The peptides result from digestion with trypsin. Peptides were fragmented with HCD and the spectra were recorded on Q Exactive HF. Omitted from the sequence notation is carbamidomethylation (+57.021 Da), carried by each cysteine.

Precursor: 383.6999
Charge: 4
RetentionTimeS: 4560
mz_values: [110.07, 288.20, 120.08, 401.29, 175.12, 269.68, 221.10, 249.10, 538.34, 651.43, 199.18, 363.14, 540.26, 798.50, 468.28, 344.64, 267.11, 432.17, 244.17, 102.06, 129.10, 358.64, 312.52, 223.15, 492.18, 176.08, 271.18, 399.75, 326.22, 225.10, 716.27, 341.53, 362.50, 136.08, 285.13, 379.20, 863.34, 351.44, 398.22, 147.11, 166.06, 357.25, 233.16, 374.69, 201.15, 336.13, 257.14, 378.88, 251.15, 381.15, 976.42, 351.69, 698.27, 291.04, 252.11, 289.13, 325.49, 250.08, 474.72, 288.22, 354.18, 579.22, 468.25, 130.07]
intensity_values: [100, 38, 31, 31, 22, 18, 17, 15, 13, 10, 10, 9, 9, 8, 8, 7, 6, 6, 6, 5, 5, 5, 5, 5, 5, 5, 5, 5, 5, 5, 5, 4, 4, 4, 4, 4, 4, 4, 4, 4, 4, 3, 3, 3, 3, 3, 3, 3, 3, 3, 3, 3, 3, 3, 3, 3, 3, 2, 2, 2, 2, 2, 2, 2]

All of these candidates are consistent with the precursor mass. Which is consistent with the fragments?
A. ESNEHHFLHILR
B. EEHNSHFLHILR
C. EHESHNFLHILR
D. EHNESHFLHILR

It is D, EHNESHFLHILR.

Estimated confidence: 0.99
Matched peaks:
y1	175.12
y2	288.20
y3	401.29
y3++	201.15
y4	538.34
y4++	269.68
y5	651.43
y5++	326.22
y6	798.50
y6++	399.75
y7++	468.28
y7+++	312.52
y8+++	341.53
y11+++	468.25
y11++++	351.44
b2	267.11
b3	381.15
y2-NH3	271.18
b2-H2O	249.10
b3-H2O	363.14
b4-H2O	492.18
b5-H2O	579.22
b6-H2O	716.27
b6-H2O++	358.64
b7-H2O	863.34
b7-H2O++	432.17
b8-H2O	976.42
a1	102.06
precursor-H2O++++	379.20
int. LH-CO	223.15
int. SH	225.10
int. LH	251.15
int. HN	252.11
int. HF-CO	257.14
int. HF	285.13
int. HFL	398.22
H immonium	110.07
F immonium	120.08
y11++++ iso1	351.69